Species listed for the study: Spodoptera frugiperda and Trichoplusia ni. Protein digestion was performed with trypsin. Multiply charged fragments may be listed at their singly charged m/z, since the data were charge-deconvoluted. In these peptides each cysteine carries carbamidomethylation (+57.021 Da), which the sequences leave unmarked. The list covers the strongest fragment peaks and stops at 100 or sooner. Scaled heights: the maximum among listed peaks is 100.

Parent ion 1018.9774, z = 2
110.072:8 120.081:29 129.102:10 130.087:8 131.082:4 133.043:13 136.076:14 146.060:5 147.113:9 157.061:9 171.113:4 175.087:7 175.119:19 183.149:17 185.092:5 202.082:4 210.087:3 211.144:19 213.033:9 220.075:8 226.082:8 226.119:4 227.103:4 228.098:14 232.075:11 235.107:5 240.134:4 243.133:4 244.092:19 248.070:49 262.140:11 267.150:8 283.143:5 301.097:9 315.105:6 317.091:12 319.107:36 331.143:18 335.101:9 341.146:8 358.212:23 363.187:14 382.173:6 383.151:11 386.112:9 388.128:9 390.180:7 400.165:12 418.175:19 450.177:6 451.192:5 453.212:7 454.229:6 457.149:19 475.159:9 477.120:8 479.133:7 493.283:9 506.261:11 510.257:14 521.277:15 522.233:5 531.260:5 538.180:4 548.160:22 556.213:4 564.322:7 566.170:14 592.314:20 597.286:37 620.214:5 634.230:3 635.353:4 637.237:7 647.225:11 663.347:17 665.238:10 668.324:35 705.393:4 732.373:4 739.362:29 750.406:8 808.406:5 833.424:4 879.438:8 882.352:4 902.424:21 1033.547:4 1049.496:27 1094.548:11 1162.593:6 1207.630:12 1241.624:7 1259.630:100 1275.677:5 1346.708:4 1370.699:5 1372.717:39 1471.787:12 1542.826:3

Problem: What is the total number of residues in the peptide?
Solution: 18 residues in total.

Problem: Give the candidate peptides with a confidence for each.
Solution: SCSCAVLPIFYAASFTDK 0.99

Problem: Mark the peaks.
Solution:
120.081	imm F
129.102	y1-18
130.087	y1-17
133.043	imm C(cam)
136.076	imm Y
147.113	y1
171.113	int AV
183.149	int LP-28
211.144	int LP
220.075	a2
232.075	int CA
235.107	int YA
248.070	b2
262.140	y2
301.097	int SCA-18
317.091	b3-18
319.107	int SCA
331.143	int CAV
335.101	b3
358.212	int PIF
363.187	y3
382.173	int FYA
418.175	int SCAV
453.212	int FYAA
477.120	b4-18
510.257	y4
521.277	int PIFY
548.160	b5-18
566.170	b5
592.314	int PIFYA
597.286	y5
647.225	b6-18
663.347	int PIFYAA
665.238	b6
668.324	y6
739.362	y7
902.424	y8
1049.496	y9
1162.593	y10
1241.624	y11-18
1259.630	y11
1372.717	y12
1471.787	y13
1542.826	y14